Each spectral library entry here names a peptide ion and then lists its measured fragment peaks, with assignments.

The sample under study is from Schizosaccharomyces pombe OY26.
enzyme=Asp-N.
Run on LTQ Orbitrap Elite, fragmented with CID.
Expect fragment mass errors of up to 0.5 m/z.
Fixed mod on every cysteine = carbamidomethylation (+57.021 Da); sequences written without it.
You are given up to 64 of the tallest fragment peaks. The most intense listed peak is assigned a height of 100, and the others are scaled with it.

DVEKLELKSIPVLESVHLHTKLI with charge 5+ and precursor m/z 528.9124
Mz 589.32 Int 100 = y10^2+
Mz 645.66 Int 72 = y11^2+
Mz 676.57 Int 63 = b12^2+
Mz 580.05 Int 36
Mz 430.99 Int 28 = y11^3+ or y7^2+
Mz 418.49 Int 17 = b11^3+
Mz 578.35 Int 15 = b10^2+
Mz 627.16 Int 13 = b11^2+
Mz 458.98 Int 12
Mz 409.03 Int 11
Mz 570.79 Int 11
Mz 636.42 Int 10 = y11-H2O^2+
Mz 677.50 Int 10
Mz 662.67 Int 9
Mz 667.94 Int 9
Mz 607.68 Int 8
Mz 667.28 Int 8
Mz 628.38 Int 8
Mz 579.03 Int 7
Mz 387.02 Int 7
Mz 482.88 Int 7
Mz 603.08 Int 6
Mz 646.63 Int 6
Mz 561.96 Int 6
Mz 412.58 Int 6
Mz 496.08 Int 6
Mz 733.23 Int 5
Mz 617.73 Int 5
Mz 493.06 Int 5
Mz 605.59 Int 5
Mz 612.86 Int 5
Mz 633.12 Int 5
Mz 561.27 Int 5
Mz 187.06 Int 5
Mz 618.68 Int 4
Mz 215.00 Int 4 = b2
Mz 570.11 Int 4
Mz 581.13 Int 4
Mz 442.31 Int 4
Mz 724.28 Int 4
Mz 496.94 Int 4
Mz 480.83 Int 4
Mz 576.36 Int 4
Mz 714.31 Int 4 = b6
Mz 637.26 Int 4
Mz 424.62 Int 4
Mz 577.23 Int 4
Mz 611.42 Int 3 = y5
Mz 571.46 Int 3
Mz 545.07 Int 3
Mz 467.09 Int 3
Mz 458.01 Int 3
Mz 596.61 Int 3
Mz 659.00 Int 3
Mz 449.75 Int 3
Mz 619.94 Int 3
Mz 463.35 Int 3
Mz 827.53 Int 3 = b7
Mz 497.91 Int 3
Mz 621.36 Int 3
Mz 245.28 Int 3 = y2
Mz 462.26 Int 3
Mz 569.31 Int 3
Mz 678.36 Int 3
Certainty: near certain

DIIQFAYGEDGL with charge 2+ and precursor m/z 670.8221
Mz 851.38 Int 100 = b7
Mz 635.29 Int 81
Mz 490.17 Int 77 = y5
Mz 871.44 Int 55 = y8
Mz 688.33 Int 52 = b6
Mz 724.30 Int 49 = y7
Mz 625.58 Int 40
Mz 617.32 Int 37 = b5
Mz 852.36 Int 26 = b7 M+1
Mz 465.14 Int 25
Mz 634.18 Int 22
Mz 472.25 Int 21
Mz 642.68 Int 21
Mz 342.24 Int 21 = b3
Mz 581.09 Int 20
Mz 557.12 Int 19
Mz 999.39 Int 16 = y9
Mz 697.29 Int 16
Mz 816.98 Int 16
Mz 633.02 Int 16
Mz 637.33 Int 16
Mz 613.52 Int 15
Mz 689.43 Int 15 = b6 M+1
Mz 539.28 Int 14
Mz 610.42 Int 14
Mz 730.66 Int 13
Mz 608.14 Int 13
Mz 575.27 Int 13
Mz 569.16 Int 13
Mz 470.26 Int 13 = b4
Mz 590.93 Int 13
Mz 558.30 Int 12
Mz 554.42 Int 12
Mz 738.44 Int 12
Mz 491.13 Int 12 = y5 M+1
Mz 565.31 Int 12
Mz 600.28 Int 12 = b5-NH3
Mz 608.99 Int 12
Mz 594.93 Int 11
Mz 579.80 Int 11
Mz 921.99 Int 11
Mz 559.53 Int 11
Mz 788.64 Int 11
Mz 605.01 Int 11
Mz 611.25 Int 10
Mz 834.55 Int 10
Mz 530.18 Int 10
Mz 304.12 Int 10 = y3
Mz 527.07 Int 10
Mz 627.37 Int 10
Mz 722.68 Int 10
Mz 759.11 Int 10
Mz 573.13 Int 10
Mz 755.11 Int 10
Mz 548.09 Int 10
Mz 593.14 Int 9
Mz 714.17 Int 9
Mz 607.28 Int 9
Mz 583.51 Int 9
Mz 762.21 Int 9
Mz 541.39 Int 9
Mz 1000.63 Int 9
Mz 746.52 Int 9
Mz 749.83 Int 9
Certainty: near certain

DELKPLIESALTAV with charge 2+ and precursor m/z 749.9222
Mz 647.03 Int 100 = b12-H2O^2+
Mz 682.56 Int 94 = b13-H2O^2+
Mz 656.05 Int 76 = b12^2+
Mz 809.43 Int 39 = b7
Mz 539.79 Int 39 = b10-H2O^2+
Mz 605.31 Int 32 = b11^2+
Mz 625.94 Int 25
Mz 673.47 Int 24
Mz 938.73 Int 23
Mz 691.43 Int 22
Mz 878.43 Int 21
Mz 1235.59 Int 21
Mz 616.83 Int 19
Mz 486.19 Int 19 = b4
Mz 696.39 Int 19 = b6
Mz 1209.54 Int 18 = b11
Mz 1096.56 Int 18 = b10
Mz 668.52 Int 18
Mz 706.12 Int 16
Mz 548.70 Int 16
Mz 581.56 Int 16
Mz 810.46 Int 14 = b7 M+1
Mz 1013.59 Int 14 = y10
Mz 854.07 Int 13
Mz 606.12 Int 13
Mz 1210.74 Int 13 = b11 M+1
Mz 452.31 Int 12
Mz 694.70 Int 12
Mz 879.48 Int 12
Mz 690.41 Int 12 = y7
Mz 946.61 Int 12
Mz 789.06 Int 11
Mz 512.28 Int 10
Mz 995.87 Int 10
Mz 358.12 Int 10 = b3
Mz 513.29 Int 10
Mz 825.76 Int 10
Mz 857.55 Int 10
Mz 719.41 Int 10
Mz 504.18 Int 10
Mz 631.44 Int 10
Mz 1182.43 Int 9
Mz 611.47 Int 9
Mz 637.97 Int 9
Mz 807.58 Int 9
Mz 1236.70 Int 9
Mz 794.35 Int 9
Mz 618.38 Int 9
Mz 825.10 Int 8
Mz 557.38 Int 8
Mz 245.13 Int 8 = b2
Mz 593.33 Int 8
Mz 1007.56 Int 8 = b9-H2O
Mz 714.06 Int 8
Mz 555.25 Int 8 = a5
Mz 660.28 Int 8
Mz 836.03 Int 8
Mz 876.22 Int 8
Mz 1164.55 Int 8
Mz 870.50 Int 8
Mz 646.40 Int 8
Mz 669.92 Int 8
Mz 659.43 Int 7
Mz 816.25 Int 7
Certainty: near certain

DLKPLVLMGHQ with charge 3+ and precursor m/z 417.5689
Mz 472.22 Int 100 = y4
Mz 666.47 Int 97 = b6
Mz 341.18 Int 74 = y3
Mz 293.24 Int 71 = y5^2+
Mz 567.74 Int 49
Mz 585.32 Int 41 = y5
Mz 390.31 Int 39 = b7^2+
Mz 455.99 Int 35 = b8^2+
Mz 779.52 Int 33 = b7
Mz 511.96 Int 22 = y9^2+
Mz 667.46 Int 22 = b6 M+1
Mz 473.20 Int 16 = y4 M+1
Mz 333.75 Int 16 = b6^2+
Mz 319.81 Int 12
Mz 780.53 Int 11 = b7 M+1
Mz 236.59 Int 11 = y4^2+
Mz 342.32 Int 11
Mz 517.90 Int 10
Mz 518.63 Int 9
Mz 586.32 Int 7 = y5 M+1
Mz 390.92 Int 7
Mz 217.13 Int 6
Mz 284.15 Int 6
Mz 195.20 Int 5
Mz 229.13 Int 5 = b2
Mz 201.10 Int 5 = a2
Mz 245.25 Int 4
Mz 376.31 Int 4
Mz 381.25 Int 4
Mz 629.38 Int 4
Mz 169.12 Int 4
Mz 628.33 Int 3
Mz 441.97 Int 3
Mz 444.34 Int 3
Mz 329.00 Int 3
Mz 188.23 Int 3
Mz 680.62 Int 3
Mz 297.30 Int 3
Mz 438.35 Int 3
Mz 306.06 Int 3
Mz 389.27 Int 3
Mz 540.22 Int 3
Mz 324.38 Int 2
Mz 205.05 Int 2
Mz 311.18 Int 2
Mz 187.07 Int 2
Mz 439.32 Int 2
Mz 379.36 Int 2
Mz 320.43 Int 2
Mz 551.48 Int 2
Mz 553.56 Int 2
Mz 334.44 Int 2
Mz 285.10 Int 2
Mz 454.89 Int 2
Mz 323.13 Int 2
Mz 682.57 Int 2
Mz 554.39 Int 2
Mz 373.16 Int 2
Mz 464.57 Int 2
Mz 228.21 Int 2
Mz 343.33 Int 2
Mz 367.71 Int 2
Mz 326.12 Int 2
Mz 552.68 Int 2
Certainty: near certain

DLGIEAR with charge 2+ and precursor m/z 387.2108
Mz 545.33 Int 100 = y5
Mz 201.12 Int 55 = a2
Mz 439.67 Int 42
Mz 229.11 Int 34 = b2
Mz 286.18 Int 14 = b3
Mz 246.15 Int 11 = y2
Mz 488.31 Int 10 = y4
Mz 399.23 Int 9 = b4
Mz 434.04 Int 9
Mz 546.30 Int 7 = y5 M+1
Mz 357.21 Int 6 = y3-H2O
Mz 353.26 Int 4
Mz 175.10 Int 4 = y1
Mz 334.77 Int 4
Mz 183.09 Int 3
Mz 358.23 Int 3
Mz 348.10 Int 3
Mz 340.23 Int 3
Mz 329.63 Int 3 = y6^2+
Mz 201.95 Int 3
Mz 466.43 Int 2
Mz 477.29 Int 2
Mz 454.79 Int 2
Mz 528.26 Int 2
Mz 292.96 Int 2
Mz 141.06 Int 2
Mz 230.01 Int 2
Mz 297.17 Int 2
Mz 360.31 Int 1
Mz 510.24 Int 1
Mz 351.04 Int 1
Mz 138.06 Int 1
Mz 354.27 Int 1
Mz 576.49 Int 1
Mz 341.23 Int 1
Mz 273.09 Int 1
Mz 158.15 Int 1
Mz 448.81 Int 1
Mz 565.59 Int 1
Mz 489.35 Int 1 = y4 M+1
Mz 307.67 Int 1
Mz 460.40 Int 1
Mz 343.17 Int 1
Mz 424.31 Int 1
Mz 349.10 Int 1
Mz 268.19 Int 1
Mz 184.11 Int 1
Mz 397.18 Int 1
Mz 361.02 Int 1
Mz 325.17 Int 1
Mz 504.12 Int 1
Mz 323.23 Int 1
Mz 352.08 Int 1
Mz 427.50 Int 1
Mz 156.11 Int 1
Certainty: near certain

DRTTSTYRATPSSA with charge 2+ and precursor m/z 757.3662
Mz 700.23 Int 100 = y13^2+
Mz 691.41 Int 32
Mz 726.89 Int 29
Mz 722.17 Int 28
Mz 699.62 Int 20
Mz 678.30 Int 20
Mz 717.73 Int 14
Mz 713.44 Int 12
Mz 664.50 Int 9
Mz 1136.49 Int 9 = b10-NH3
Mz 1242.51 Int 7 = y12
Mz 708.86 Int 6
Mz 669.42 Int 6
Mz 726.04 Int 6
Mz 491.38 Int 5
Mz 677.60 Int 5
Mz 361.12 Int 5 = y4
Mz 1137.52 Int 5 = b10-NH3 M+1
Mz 682.46 Int 4
Mz 1243.55 Int 4 = y12 M+1
Mz 717.10 Int 4
Mz 1092.47 Int 3
Mz 684.55 Int 3
Mz 1141.54 Int 3 = y11
Mz 555.29 Int 3
Mz 1040.46 Int 3 = y10
Mz 577.51 Int 3
Mz 1035.46 Int 3 = b9-NH3
Mz 693.22 Int 3
Mz 655.61 Int 3
Mz 568.76 Int 3
Mz 964.33 Int 3 = b8-NH3
Mz 705.06 Int 2
Mz 672.26 Int 2 = y7-NH3
Mz 643.02 Int 2
Mz 689.41 Int 2 = y7
Mz 1118.45 Int 2
Mz 620.57 Int 2
Mz 646.54 Int 2
Mz 482.61 Int 2
Mz 255.01 Int 2 = b2-NH3
Mz 825.34 Int 2 = b7
Mz 272.04 Int 2 = b2
Mz 662.46 Int 2 = b6
Mz 953.49 Int 2
Mz 695.51 Int 2
Mz 698.87 Int 2
Mz 660.21 Int 2
Mz 1142.48 Int 2 = y11 M+1
Mz 1119.47 Int 2
Mz 852.36 Int 2
Mz 1093.51 Int 2
Mz 1022.50 Int 2
Mz 731.13 Int 2
Mz 563.54 Int 2
Mz 730.37 Int 2
Mz 663.35 Int 2
Mz 675.63 Int 2
Mz 638.63 Int 2
Mz 724.57 Int 2
Mz 642.17 Int 2
Mz 1244.53 Int 2
Mz 634.49 Int 2
Mz 718.72 Int 2
Certainty: near certain